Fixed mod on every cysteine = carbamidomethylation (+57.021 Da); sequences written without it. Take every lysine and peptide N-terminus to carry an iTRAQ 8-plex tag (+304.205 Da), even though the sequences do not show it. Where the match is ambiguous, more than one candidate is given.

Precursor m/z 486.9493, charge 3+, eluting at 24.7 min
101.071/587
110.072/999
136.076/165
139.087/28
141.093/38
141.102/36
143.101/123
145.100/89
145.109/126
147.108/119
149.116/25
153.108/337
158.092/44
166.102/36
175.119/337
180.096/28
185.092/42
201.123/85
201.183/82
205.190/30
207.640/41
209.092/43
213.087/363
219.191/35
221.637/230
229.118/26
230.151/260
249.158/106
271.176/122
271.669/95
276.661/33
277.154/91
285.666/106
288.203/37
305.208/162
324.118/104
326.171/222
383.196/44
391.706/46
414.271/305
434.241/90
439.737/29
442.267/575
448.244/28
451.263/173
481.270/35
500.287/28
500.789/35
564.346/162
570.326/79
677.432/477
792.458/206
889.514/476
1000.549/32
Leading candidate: HQPDLIYLR - secure, 99%
Modifications: only the fixed ones | Chemical formula: C60[13C]7H107N18[15N]O17 | Mass error: -2.5 ppm | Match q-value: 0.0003 | Precursor neutral mass: 1457.826 Da | Order not fixed by the main ion series: none
Ions assigned:
- 110.072: imm. H
- 101.071: imm. Q
- 442.267: b1
- 677.432: y5
- 889.514: y7
- 213.087: internal-PD
- 175.119: y1
- 414.271: a1
- 221.637: b1^2
- 326.171: internal-PDL
- 792.458: y6
- 451.263: y3
- 136.076: imm. Y
- 564.346: y4
- 305.208: tag ion
- 271.176: y2-NH3
- 285.666: b2^2
- 277.154: b2-NH3^2
- 434.241: y3-NH3
- 201.123: internal-DL-CO
- 570.326: b2
- 391.706: b4^2
- 158.092: y1-NH3
- 383.196: b4-NH3^2
- 185.092: internal-PD-CO
- 288.203: y2
- 500.789: y8-H2O^2 13C
- 481.270: prec-NH3^3
- 276.661: b2-H2O^2
- 1000.549: y8-NH3
- 439.737: b5-NH3^2
- 448.244: b5^2
- 500.287: y8-H2O^2
- 229.118: internal-DL

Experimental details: Protein digestion was performed with trypsin. Measured on Q Exactive.